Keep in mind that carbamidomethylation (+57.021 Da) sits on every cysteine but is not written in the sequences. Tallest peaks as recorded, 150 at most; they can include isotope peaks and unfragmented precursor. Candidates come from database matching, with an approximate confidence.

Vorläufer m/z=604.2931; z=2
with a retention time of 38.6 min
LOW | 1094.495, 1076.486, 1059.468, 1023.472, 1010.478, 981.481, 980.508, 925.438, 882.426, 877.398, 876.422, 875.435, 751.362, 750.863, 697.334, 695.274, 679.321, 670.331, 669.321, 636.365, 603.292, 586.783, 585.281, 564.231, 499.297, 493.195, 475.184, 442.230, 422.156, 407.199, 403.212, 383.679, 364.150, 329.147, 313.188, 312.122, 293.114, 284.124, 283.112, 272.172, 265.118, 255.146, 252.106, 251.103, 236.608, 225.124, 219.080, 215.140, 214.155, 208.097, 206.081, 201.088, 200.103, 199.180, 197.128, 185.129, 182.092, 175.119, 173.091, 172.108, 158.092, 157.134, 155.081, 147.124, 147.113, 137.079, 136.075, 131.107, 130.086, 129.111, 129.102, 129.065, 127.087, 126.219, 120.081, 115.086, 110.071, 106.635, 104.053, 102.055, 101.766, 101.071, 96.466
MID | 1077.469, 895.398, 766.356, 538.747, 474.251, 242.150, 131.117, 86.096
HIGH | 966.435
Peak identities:
- 966.435: y8
- 766.356: y6
- 86.096: immonium L/I
- 895.398: y7
- 242.150: b2
- 474.251: y4
- 538.747: y9-18(2+)
- 1077.469: y9-17
- 272.172: y2
- 225.124: b2-17
- 1094.495: y9
- 136.075: immonium Y
- 313.188: b3
- 255.146: y2-17
- 403.212: y3
- 175.119: y1
- 364.150: internal AEY
- 493.195: internal AEYE
- 293.114: internal EY
- 200.103: internal QA
- 214.155: a2
- 329.147: internal QAE
- 101.071: immonium Q
- 172.108: internal QA-28
- 265.118: internal EY-28
- 422.156: internal EYE
- 102.055: immonium E
- 442.230: b4
- 383.679: y6(2+)
- 1076.486: y9-18
- 585.281: y5-18
- 201.088: internal AE
- 158.092: y1-17
- 173.091: internal AE-28
- 137.079: immonium Y isotope
- 104.053: immonium M
Leading candidate: IQAEYEAMPR (prob. 0.99)
Mods: none; Monoisotopic mass: 1206.5703 Da; Intensity explained: 76%; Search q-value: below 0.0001; Protein: Eukaryotic translation initiation factor, putative (TGME49_257350, A0A125YZL1); Location: 590-599; Organism: Toxoplasma gondii; Precursor neutral mass: 1206.572 Da; Residues the ladder does not order: Y5-E6

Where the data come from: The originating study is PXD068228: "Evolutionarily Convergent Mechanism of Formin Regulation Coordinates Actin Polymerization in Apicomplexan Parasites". Sampled organism(s): Toxoplasma gondii ME49. Recorded for this sample: strain: ME49; extract: in-gel tryptic digest. Digestion: trypsin. Analysis was carried out on Orbitrap Eclipse.